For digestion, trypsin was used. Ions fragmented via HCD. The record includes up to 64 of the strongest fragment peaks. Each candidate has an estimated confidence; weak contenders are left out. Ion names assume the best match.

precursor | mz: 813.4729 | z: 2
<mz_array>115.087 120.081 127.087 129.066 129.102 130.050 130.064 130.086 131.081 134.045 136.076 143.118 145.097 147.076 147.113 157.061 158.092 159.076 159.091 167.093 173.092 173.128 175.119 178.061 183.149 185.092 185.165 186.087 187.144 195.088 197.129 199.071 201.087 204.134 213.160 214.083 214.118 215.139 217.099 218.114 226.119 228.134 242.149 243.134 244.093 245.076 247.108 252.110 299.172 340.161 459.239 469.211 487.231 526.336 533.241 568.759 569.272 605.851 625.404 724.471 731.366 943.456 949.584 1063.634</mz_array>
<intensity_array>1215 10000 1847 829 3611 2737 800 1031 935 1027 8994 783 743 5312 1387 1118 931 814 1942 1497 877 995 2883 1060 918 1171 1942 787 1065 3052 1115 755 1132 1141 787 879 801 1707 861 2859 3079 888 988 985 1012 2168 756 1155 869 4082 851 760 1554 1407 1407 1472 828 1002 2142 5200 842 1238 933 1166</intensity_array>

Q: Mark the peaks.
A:
  147.076 y1 +Q
  218.114 y2 +A
  526.336 b5
  625.404 b6 +V
  724.471 b7 +V
  949.584 b9 +PQ
  1063.634 b10 +N
  605.851 b11(2+) +F
  129.066 y1-18
  130.050 y1-17
  201.087 y2-17
  299.172 y3-18
  340.161 int. PQN
  487.231 int. PQNF
  120.081 F immonium

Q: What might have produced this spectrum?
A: KGQLVVVPQNFVVAQ
Estimated confidence: almost certain, 99%

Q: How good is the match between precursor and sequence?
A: m/z calculated: 813.4723. Resulting error: +0.7 ppm.

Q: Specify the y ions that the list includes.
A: y1 and y2.

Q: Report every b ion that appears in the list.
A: b5, b6, b7, b9, b10 and b11.

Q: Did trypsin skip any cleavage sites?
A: Cleavage was missed after K1, for a total of 1.